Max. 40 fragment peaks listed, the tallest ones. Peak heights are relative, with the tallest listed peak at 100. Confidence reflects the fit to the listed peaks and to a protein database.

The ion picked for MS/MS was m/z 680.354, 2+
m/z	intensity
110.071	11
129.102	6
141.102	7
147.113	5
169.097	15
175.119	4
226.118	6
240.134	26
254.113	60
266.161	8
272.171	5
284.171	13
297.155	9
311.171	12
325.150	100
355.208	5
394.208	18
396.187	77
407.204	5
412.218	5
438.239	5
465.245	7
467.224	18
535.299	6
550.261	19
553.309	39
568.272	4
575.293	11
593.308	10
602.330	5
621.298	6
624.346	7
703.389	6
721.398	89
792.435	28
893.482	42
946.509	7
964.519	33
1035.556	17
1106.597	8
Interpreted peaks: 147.113 y1+ | 284.171 y2+ | 355.208 y3+ | 553.309 y5+ | 624.346 y6+ | 721.398 y7+ | 792.435 y8+ | 893.482 y9+ | 964.519 y10+ | 1035.556 y11+ | 1106.597 y12+ | 602.330 y13++ | 254.113 b3+ | 325.150 b4+ | 396.187 b5+ | 467.224 b6+ | 568.272 b7+ | 129.102 y1-H2O+ | 266.161 y2-H2O+ | 535.299 y5-H2O+ | 703.389 y7-H2O+ | 946.509 y10-H2O+ | 550.261 b7-H2O+ | 621.298 b8-H2O+ | 226.118 a3+ | 297.155 a4+ | 141.102 int. AP-CO | 169.097 int. AP | 240.134 int. APA | 311.171 int. APAA | 407.204 int. PTAH | 412.218 int. PAAAT | 575.293 int. PAPTAH | 110.071 imm H
Candidate sequences: {"[+27.9949]-GAPAAATAPAPTAHK": "90%"}
Elemental formula: C59H94N18O19; Calculated monoisotopic mass: 1358.6943 Da; Intensity explained: 94%; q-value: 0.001; Taxon: Homo sapiens; Neutral mass: 1358.693 Da; Order not fixed by the main ion series: G1-A2, P11-T12

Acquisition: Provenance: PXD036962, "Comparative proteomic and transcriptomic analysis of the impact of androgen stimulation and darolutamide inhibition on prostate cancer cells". Sample: Homo sapiens. The protease here was trypsin. The instrument in this experiment was Q Exactive Plus; ions were fragmented by HCD.